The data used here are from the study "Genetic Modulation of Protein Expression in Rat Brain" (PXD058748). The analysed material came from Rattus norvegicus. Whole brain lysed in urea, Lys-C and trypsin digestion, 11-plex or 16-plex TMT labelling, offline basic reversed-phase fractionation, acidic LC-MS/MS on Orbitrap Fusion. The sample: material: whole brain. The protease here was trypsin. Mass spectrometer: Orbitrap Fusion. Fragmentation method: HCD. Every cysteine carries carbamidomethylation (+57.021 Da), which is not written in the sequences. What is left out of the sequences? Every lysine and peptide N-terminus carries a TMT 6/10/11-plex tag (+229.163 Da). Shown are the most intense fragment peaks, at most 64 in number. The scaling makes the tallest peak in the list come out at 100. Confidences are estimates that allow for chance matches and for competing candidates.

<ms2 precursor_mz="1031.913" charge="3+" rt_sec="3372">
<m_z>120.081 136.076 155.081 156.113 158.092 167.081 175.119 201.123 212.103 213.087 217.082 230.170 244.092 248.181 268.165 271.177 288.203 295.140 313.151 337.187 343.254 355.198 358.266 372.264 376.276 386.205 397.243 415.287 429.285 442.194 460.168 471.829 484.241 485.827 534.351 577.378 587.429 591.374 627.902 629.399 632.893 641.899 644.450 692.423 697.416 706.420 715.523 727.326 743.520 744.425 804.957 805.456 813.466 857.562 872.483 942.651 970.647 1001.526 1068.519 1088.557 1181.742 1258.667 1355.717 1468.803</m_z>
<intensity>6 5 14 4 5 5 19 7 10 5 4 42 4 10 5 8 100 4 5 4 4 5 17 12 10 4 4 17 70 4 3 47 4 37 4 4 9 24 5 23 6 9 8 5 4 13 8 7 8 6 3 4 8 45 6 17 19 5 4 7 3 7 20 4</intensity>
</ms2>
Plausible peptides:
#1 KGVNLPNTEVDLPGLSEQDLLDLR: secure, 99%
Modifications: only the fixed ones
Monoisotopic mass: 3092.7123 Da
Explained intensity: 80%
Source protein: Pyruvate kinase PKLR (Pklr, P12928)
Order not shown by the fragments: V10-D11, G14-L15, L20-D22
Explained peaks:
y2: 288.203
b4++: 429.285
b4: 857.562
intact tag: 230.170
b5++: 485.827
b7++: 591.374
y5: 629.399
y12: 1355.717
y1: 175.119
b5: 970.647
a5: 942.651
int PG: 155.081
b9++: 706.420
b3++: 372.264
int PN: 212.103
b1: 587.429
b8++: 641.899
a3: 715.523
b2: 644.450
b11++: 813.466
b3: 743.520
y2-NH3: 271.177
y9: 1088.557
y11: 1258.667
int LS: 201.123
y7: 872.483
b8-H2O++: 632.893
y6: 744.425
int LPG: 268.165
y8: 1001.526
int PNT: 313.151
y1-NH3: 158.092
int PGLS: 355.198
b9-H2O++: 697.416
int PNT-H2O: 295.140
int PGLSE: 484.241
int PNTE: 442.194
b6++: 534.351
y13: 1468.803
b11-NH3++ 13C: 805.456
int SE: 217.082
y3-NH3: 386.205
int QD: 244.092
int SEQD: 460.168
b11-NH3++: 804.957
b7: 1181.742